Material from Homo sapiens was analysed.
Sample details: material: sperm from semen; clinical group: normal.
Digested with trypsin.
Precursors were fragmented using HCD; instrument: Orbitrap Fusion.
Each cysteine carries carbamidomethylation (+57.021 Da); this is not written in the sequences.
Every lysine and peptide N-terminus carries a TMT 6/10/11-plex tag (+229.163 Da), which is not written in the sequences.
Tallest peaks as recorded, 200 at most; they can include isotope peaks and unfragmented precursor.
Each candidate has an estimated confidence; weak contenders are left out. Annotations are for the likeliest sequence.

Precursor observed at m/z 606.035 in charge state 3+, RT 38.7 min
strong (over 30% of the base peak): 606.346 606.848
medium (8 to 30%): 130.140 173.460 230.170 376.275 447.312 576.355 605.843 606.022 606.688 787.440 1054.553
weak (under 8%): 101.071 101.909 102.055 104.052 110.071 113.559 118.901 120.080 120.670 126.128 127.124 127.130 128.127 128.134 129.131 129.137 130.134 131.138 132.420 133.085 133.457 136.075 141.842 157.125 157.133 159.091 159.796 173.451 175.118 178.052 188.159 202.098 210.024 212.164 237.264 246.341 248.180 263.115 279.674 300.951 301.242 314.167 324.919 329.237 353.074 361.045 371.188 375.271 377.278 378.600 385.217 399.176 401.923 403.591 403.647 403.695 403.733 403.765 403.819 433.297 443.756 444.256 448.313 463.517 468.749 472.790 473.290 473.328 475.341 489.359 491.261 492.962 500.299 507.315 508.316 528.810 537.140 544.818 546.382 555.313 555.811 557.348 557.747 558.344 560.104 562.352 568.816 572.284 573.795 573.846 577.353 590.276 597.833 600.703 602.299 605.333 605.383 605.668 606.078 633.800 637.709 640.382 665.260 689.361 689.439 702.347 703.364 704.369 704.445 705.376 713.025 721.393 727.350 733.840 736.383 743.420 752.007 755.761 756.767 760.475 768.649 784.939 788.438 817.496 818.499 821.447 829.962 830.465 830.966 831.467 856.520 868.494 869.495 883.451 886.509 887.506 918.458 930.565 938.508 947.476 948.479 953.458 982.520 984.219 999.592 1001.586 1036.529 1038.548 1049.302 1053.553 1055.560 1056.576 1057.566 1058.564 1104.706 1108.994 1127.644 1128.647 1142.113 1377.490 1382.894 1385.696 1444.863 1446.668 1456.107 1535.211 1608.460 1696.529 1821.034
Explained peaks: y1 +K 376.275, y2 +A 447.312, y3 +E 576.355, y4 +L 689.439, y5 +A 760.475, y6 +G 817.496, b3 +N[Deamidated]LV 557.348, b5 +TE 787.440, b6 +V 886.509, b7 +L 999.592, b9 +GA 1127.644, y3-H2O 558.344, y3-H2O++ 279.674, b4-H2O 640.382, b6-H2O 868.494, imm. E 102.055, cleaved tag 230.170, reporter 126.128, reporter 127.124, reporter 127.130, reporter 128.127, reporter 128.134, reporter 129.131, reporter 129.137, reporter 130.134, reporter 130.140, reporter 131.138, y1 isotope 377.278, y2 isotope 448.313, y3 isotope 577.353, b5 isotope 788.438, y6 isotope 818.499, b6-H2O isotope 869.495, b6 isotope 887.506, b9 isotope 1128.647
Peptide: N[Deamidated]LVTEVLGALEAK
Match confidence: very strong, 98%
Matched intensity: 26%; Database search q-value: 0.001; Taxon: Homo sapiens; Stretches of unproven order: N1-V3, T4-E5